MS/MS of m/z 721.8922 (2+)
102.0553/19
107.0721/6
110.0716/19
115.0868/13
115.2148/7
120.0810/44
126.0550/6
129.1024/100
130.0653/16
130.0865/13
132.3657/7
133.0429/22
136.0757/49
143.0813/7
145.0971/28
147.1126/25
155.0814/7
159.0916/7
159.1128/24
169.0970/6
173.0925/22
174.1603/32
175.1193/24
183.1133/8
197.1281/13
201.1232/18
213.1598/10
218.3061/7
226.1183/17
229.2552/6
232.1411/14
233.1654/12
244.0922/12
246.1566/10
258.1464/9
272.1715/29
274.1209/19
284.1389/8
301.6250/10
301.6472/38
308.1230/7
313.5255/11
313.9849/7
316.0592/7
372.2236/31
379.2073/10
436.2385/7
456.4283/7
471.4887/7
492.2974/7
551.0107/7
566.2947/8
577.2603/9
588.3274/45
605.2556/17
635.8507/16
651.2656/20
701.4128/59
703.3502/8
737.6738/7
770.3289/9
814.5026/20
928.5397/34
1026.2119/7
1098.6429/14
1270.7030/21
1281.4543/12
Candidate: TAGDGLNILGMKPR (confidence 0.99)
Mods: none
Monoisotopic mass: 1441.7711 Da
Mass error: -0.9 ppm
Share of listed intensity explained: 28%
Neutral mass: 1441.770 Da
Order not shown by the fragments: T1-A2, G3-D4, G5-L6, G10-K12
Identified fragments: 145.0971 -> a2; 155.0814 -> b2-H2O; 173.0925 -> b2; 175.1193 -> y1; 244.0922 -> AGD internal; 272.1715 -> y2; 588.3274 -> y5; 635.8507 -> y12 2+; 701.4128 -> y6; 814.5026 -> y7; 928.5397 -> y8; 1098.6429 -> y10; 1270.7030 -> y12

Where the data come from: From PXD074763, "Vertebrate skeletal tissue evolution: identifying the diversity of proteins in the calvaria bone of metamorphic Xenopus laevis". The material is from Xenopus laevis. Sample details: material: calvaria bone (frontoparietal); time: stage NF60 (metamorphic tadpole). Digestion enzyme: trypsin. Recorded on Q Exactive HF-X. The software merged each recognised isotope cluster into one peak at charge 1.